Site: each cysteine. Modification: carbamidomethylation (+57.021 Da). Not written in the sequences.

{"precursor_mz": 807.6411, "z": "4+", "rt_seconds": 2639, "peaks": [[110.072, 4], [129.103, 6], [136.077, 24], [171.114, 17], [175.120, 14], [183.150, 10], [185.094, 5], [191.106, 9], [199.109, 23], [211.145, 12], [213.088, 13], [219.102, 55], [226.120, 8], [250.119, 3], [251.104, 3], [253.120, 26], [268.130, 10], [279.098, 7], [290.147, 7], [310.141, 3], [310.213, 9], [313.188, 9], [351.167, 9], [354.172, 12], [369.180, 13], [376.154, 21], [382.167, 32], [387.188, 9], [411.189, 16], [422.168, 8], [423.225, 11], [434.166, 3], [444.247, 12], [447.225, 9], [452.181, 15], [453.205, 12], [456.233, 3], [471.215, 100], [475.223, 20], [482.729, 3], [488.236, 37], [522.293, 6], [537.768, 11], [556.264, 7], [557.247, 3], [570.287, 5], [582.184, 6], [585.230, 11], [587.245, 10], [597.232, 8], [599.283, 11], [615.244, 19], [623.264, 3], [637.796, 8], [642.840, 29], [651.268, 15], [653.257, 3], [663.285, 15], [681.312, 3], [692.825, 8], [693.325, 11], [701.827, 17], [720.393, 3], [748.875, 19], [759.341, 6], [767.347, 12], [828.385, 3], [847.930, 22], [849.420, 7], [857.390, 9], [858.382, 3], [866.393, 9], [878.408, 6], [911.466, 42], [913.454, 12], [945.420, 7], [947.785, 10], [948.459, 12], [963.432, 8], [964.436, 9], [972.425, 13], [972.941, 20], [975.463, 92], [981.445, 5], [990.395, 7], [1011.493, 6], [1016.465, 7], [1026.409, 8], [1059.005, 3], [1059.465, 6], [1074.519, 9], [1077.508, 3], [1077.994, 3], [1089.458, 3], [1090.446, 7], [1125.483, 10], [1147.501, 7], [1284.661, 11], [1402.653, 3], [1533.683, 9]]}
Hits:
- TPSTPQSQHFYQMPTPDPLVPSKPM[+15.9949]EDR | secure, 99%
PTMs: oxidation on M25
Formula: C141H215N37O46S2
Calculated mass: 3226.5063 Da
Error: +9.0 ppm
Share of listed intensity explained: 54%
Backbone bonds with an ion: 15 of 27
Protein: Mediator of RNA polymerase II transcription subunit 13 (MED13, Q9UHV7)
Residues: 551-578
Organism: Homo sapiens
Measured neutral mass: 3226.535 Da
Annotation:
110.07: immonium H
136.08: immonium Y
171.11: a2
175.12: y1
183.15: internal-PL-CO
185.09: internal-PS
199.11: b2
211.15: internal-PL
213.09: internal-PD
226.12: internal-PQ
268.13: b3-H2O
290.15: y2
310.14: internal-PDP
310.21: internal-PLV
313.19: internal-PSK
369.18: b4-H2O
387.19: b4
411.19: internal-PTPD
423.23: internal-PDPL
456.23: y8-CH4SO++
482.73: b9++
488.24: y8++
522.29: internal-PDPLV
537.77: y9++
556.26: b10++
599.28: y5-CH4SO
637.80: b11++
642.84: y11++
663.29: y5
681.31: b7-H2O
692.83: b12-H2O++
693.33: b12-H2O++ isotope
701.83: b12++
748.88: y13++
767.35: b13++
847.93: y15++
857.39: b15-H2O++
866.39: b15++
878.41: y7
911.47: y8-CH4SO
913.45: y16++
947.79: y24+++
963.43: b17-H2O++
964.44: b9
972.43: b17++
975.46: y8
1059.01: y18++
1074.52: y9
1077.51: b19++
1284.66: y11
1402.65: b12
1533.68: b13

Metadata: The sample material stems from Homo sapiens. The peptides come from proteins digested with trypsin. Fragmentation was carried out by HCD.